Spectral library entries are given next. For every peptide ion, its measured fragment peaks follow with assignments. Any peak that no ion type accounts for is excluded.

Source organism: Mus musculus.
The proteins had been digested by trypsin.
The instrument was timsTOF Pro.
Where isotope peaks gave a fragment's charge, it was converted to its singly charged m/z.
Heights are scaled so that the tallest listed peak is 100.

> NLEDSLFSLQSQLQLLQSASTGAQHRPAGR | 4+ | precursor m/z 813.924
559.234 11 b5
644.328 12 a6
654.307 13 b6-18
672.315 15 b6
819.390 30 b7
906.417 13 b8
1001.491 19 b9-18
1137.586 13 y11
1208.622 19 y12
1295.654 71 y13
1423.712 100 y14
1536.796 69 y15
1569.823 9 y29^2
1649.879 68 y16
1777.934 91 y17
1891.023 37 y18
2106.112 85 y20
2217.144 10 y21-17
2234.172 51 y21
2347.254 14 y22
2581.355 38 y24
2694.431 18 y25
3025.532 33 y28
Chance of being right: 99%

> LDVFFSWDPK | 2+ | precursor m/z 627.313
229.118 10 b2
295.140 8 int FF
328.181 7 b3
447.261 7 a4
475.253 11 b4
536.211 18 int FSWD
545.271 16 y4
632.300 77 y5
779.369 100 y6
926.438 83 y7
1025.509 23 y8
1140.528 12 y9
Chance of being right: 99%